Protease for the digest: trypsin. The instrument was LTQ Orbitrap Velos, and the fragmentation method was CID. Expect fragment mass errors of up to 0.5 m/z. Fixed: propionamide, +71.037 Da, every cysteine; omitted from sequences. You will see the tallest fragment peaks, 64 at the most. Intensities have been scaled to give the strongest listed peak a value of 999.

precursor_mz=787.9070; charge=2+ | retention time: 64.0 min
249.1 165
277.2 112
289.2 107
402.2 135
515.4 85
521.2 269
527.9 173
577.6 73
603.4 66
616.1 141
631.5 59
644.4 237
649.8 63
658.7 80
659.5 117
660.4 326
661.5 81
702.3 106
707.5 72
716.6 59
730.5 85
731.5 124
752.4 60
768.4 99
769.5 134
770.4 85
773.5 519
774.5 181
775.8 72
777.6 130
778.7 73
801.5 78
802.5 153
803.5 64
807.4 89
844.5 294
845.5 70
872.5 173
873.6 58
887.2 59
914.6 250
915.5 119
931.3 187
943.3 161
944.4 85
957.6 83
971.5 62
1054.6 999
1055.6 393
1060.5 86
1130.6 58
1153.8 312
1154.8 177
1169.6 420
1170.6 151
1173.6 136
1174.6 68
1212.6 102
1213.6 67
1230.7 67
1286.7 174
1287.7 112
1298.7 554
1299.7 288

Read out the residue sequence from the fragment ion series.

From precursor m/z 787.9070 and charge 2+, the neutral mass comes to 1573.799 Da.

y series (read from the C-terminus; start 19.018, water plus a proton):
y(n) 289.2: +270.2 = tentatively N + R, order unknown
y(n) 402.2: +113.0 = L/I
y(n) 515.4: +113.2 = L/I
y(n) 644.4: +129.0 = E
y(n) 773.5: +129.1 = E
y(n) 844.5: +71.0 = A
y(n) 957.6: +113.1 = L/I
y(n) 1054.6: +97.0 = P
y(n) 1169.6: +115.0 = D
y(n) 1298.7: +129.1 = E
The whole peptide (MH+) lies 276.1 above the last y ion, matching tentatively E + F, or E + M(+15.99), or L/I + Y, order unknown

b series, reading in from the N-terminus, initial value a proton (1.007):
b2 277.2: +276.2 = tentatively E + F, or E + M(+15.99), or L/I + Y, order unknown
b4 521.2: +244.0 = tentatively D + E, or F + P, or L/I + M, or M(+15.99) + P, order unknown
b6 731.5: +210.3 = tentatively L/I + P, order unknown
b7 802.5: +71.0 = A
b9 1060.5: +258.0 = a mass that would fit E + E
b10 1173.6: +113.1 = L/I
b11 1286.7: +113.1 = L/I
From the final b ion to the whole peptide (MH+ minus water): 270.1 = tentatively N + R, order unknown

So far the sequence reads {276.2}EDPLAEELL{270.2}, with masses in place of the unread parts. Mass does not tell L from I, so L stands for either.

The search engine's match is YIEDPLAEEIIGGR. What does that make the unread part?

The gap of 276.2 is YI, calculated 276.147.
The gap of 270.2 is GGR, calculated 270.144.
Calculated mass 1573.799 Da; observed 1573.799 Da.

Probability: 99%
Fragment matches: 249.1: a(2), 277.2: b(2), 289.2: y(3), 402.2: y(4), 515.4: y(5), 521.2: b(4), 527.9: y(10)^2, 644.4: y(6), 649.8: y(12)^2, 731.5: b(6), 773.5: y(7), 774.5: y(7) 13C, 802.5: b(7), 803.5: b(7) 13C, 844.5: y(8), 845.5: y(8) 13C, 957.6: y(9), 1054.6: y(10), 1055.6: y(10) 13C, 1060.5: b(9), 1169.6: y(11), 1170.6: y(11) 13C, 1173.6: b(10), 1174.6: b(10) 13C, 1286.7: b(11), 1287.7: b(11) 13C, 1298.7: y(12), 1299.7: y(12) 13C